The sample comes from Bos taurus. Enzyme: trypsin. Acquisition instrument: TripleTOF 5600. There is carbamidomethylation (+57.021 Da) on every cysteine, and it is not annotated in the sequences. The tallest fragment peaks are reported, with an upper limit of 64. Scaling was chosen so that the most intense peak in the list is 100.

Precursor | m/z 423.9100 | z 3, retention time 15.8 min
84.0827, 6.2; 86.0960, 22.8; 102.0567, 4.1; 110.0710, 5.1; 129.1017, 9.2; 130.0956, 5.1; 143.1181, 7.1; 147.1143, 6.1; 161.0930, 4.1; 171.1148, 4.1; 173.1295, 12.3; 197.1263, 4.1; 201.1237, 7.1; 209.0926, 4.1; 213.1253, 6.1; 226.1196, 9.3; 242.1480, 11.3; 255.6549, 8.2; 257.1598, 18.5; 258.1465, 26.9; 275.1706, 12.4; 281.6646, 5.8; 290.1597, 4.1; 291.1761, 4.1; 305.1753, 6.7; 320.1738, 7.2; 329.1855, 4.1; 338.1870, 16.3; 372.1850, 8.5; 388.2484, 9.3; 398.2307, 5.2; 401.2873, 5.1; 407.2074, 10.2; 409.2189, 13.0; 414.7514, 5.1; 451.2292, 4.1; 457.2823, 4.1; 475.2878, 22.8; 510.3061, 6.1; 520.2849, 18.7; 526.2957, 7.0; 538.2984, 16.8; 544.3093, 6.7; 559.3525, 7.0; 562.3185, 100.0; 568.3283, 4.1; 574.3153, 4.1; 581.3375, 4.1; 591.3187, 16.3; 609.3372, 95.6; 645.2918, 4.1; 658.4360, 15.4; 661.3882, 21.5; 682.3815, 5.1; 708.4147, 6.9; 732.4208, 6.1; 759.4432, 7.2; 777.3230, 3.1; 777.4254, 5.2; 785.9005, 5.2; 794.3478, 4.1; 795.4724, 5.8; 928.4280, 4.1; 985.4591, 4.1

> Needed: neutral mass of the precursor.
1268.708 Da [(m/z − 1.00728) × 3].

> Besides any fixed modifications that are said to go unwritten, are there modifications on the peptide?
None to report.

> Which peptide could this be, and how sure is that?
- SLHSIAVSSIQK	secure, 99%

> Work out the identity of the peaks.
86.10 -> imm(L/I); 110.07 -> imm(H); 129.10 -> y1-H2O; 143.12 -> int. AV-CO; 147.11 -> y1; 171.11 -> int. AV; 173.13 -> a2; 201.12 -> b2; 242.15 -> int. IQ; 257.16 -> y2-H2O; 258.15 -> y2-NH3; 275.17 -> y2; 281.66 -> y5 2+; 305.18 -> b6 2+; 320.17 -> b3-H2O; 338.19 -> b3; 388.25 -> y3; 407.21 -> b4-H2O; 409.22 -> int. HSIA; 414.75 -> y8-NH3 2+; 457.28 -> y4-H2O; 475.29 -> y4; 510.31 -> a5; 520.28 -> b5-H2O; 526.30 -> y10-H2O 2+; 538.30 -> b5; 544.31 -> y5-H2O; 562.32 -> y5; 581.34 -> a6; 591.32 -> b6-H2O; 609.34 -> b6; 661.39 -> y6; 708.41 -> b7; 732.42 -> y7; 777.43 -> b8-H2O